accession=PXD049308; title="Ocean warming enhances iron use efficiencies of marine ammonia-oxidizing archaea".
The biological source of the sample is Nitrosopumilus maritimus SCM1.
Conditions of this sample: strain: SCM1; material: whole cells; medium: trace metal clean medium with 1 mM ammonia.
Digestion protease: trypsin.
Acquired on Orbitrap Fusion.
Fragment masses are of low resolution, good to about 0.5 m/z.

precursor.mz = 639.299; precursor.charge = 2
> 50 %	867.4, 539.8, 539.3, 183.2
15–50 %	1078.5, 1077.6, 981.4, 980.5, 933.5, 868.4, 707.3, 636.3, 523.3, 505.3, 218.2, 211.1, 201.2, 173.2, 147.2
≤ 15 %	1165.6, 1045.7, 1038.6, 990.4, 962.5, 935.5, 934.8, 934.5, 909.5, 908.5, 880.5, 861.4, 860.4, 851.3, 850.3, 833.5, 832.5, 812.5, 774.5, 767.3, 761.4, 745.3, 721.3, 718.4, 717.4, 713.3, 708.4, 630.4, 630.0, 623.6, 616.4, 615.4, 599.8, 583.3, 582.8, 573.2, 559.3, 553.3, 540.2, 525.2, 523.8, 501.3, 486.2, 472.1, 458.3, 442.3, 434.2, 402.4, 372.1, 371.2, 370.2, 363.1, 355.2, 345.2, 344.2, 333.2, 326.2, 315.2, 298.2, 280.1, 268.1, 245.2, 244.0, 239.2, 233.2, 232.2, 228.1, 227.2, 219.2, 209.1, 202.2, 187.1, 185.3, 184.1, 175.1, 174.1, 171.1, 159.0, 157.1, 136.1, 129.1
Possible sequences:
* LSPLC[+57.0215]AMGDDAK (confidence 0.99)
Mods: carbamidomethylation on C5; Molecular formula: C52H88N14O19S2; Matched intensity: 53%; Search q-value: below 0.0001; Organism: Nitrosopumilus maritimus; Neutral mass: 1276.583 Da
Labelled peaks: y10++ (539.3), y8+ (867.4), b2-H2O+ (183.2), y8+ isotope (868.4), y10+ (1077.6), y7+ (707.3), y2+ (218.2), y9+ (980.5), b2+ (201.2), y10+ isotope (1078.5), y1+ (147.2), a2+ (173.2), y6+ (636.3), y9+ isotope (981.4), y5+ (505.3), y1-H2O+ (129.1), y7+ isotope (708.4), b3-H2O+ (280.1), y11++ (582.8), precursor-H2O++ (630.4), y3+ (333.2), y8++ (434.2), b3+ (298.2), y9-H2O+ (962.5), b5-H2O+ (553.3), y3-H2O+ (315.2)